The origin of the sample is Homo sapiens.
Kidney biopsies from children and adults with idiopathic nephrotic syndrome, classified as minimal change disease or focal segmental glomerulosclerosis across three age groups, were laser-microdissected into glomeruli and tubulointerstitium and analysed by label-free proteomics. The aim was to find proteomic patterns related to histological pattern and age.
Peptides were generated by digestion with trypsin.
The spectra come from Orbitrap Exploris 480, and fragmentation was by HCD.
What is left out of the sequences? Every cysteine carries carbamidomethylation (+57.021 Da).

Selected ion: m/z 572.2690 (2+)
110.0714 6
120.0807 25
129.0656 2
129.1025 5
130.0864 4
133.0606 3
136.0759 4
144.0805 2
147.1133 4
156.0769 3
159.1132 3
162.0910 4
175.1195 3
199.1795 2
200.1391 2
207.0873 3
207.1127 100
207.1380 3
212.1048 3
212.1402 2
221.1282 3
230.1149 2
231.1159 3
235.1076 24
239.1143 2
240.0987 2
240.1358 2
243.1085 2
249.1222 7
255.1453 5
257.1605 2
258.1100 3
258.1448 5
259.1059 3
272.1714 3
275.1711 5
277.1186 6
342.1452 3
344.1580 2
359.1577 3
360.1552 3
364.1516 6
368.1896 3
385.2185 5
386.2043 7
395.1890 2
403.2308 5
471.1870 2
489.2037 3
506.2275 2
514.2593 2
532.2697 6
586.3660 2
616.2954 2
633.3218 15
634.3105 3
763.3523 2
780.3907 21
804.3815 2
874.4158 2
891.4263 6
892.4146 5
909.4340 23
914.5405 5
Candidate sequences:
1. SFEFTEQQK	very strong
Modified residues: none
Elemental formula: C51H74N12O18
Calculated mass: 1142.5244 Da
Precursor error: -0.8 ppm
Backbone bonds with an ion: 7 of 8
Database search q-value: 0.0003
Measured neutral mass: 1142.523 Da
Cleavage: one end was not made by the enzyme
Residues whose order the peaks leave open: S1-F2
Fragment annotation:
110.0714 6 n/a
120.0807 25 imm. F
129.0656 2 n/a
129.1025 5 y1-H2O
130.0864 4 y1-NH3
133.0606 3 n/a
136.0759 4 n/a
144.0805 2 n/a
147.1133 4 y1
156.0769 3 n/a
159.1132 3 n/a
162.0910 4 n/a
175.1195 3 n/a
199.1795 2 n/a
200.1391 2 n/a
207.0873 3 n/a
207.1127 100 a2
207.1380 3 n/a
212.1048 3 n/a
212.1402 2 n/a
221.1282 3 internal FT-CO
230.1149 2 internal EQ-CO
231.1159 3 n/a
235.1076 24 b2
239.1143 2 n/a
240.0987 2 internal EQ-H2O
240.1358 2 n/a
243.1085 2 n/a
249.1222 7 internal FT
255.1453 5 n/a
257.1605 2 y2-H2O
258.1100 3 internal EQ
258.1448 5 y2-NH3
259.1059 3 internal FE-H2O
272.1714 3 n/a
275.1711 5 y2
277.1186 6 internal FE
342.1452 3 n/a
344.1580 2 n/a
359.1577 3 internal TEQ
360.1552 3 n/a
364.1516 6 b3
368.1896 3 n/a
385.2185 5 y3-H2O
386.2043 7 y3-NH3
395.1890 2 n/a
403.2308 5 y3
471.1870 2 n/a
489.2037 3 n/a
506.2275 2 internal FTEQ
514.2593 2 y4-H2O
532.2697 6 y4
586.3660 2 n/a
616.2954 2 y5-NH3
633.3218 15 y5
634.3105 3 n/a
763.3523 2 n/a
780.3907 21 y6
804.3815 2 n/a
874.4158 2 n/a
891.4263 6 y7-H2O
892.4146 5 y7-NH3
909.4340 23 y7
914.5405 5 n/a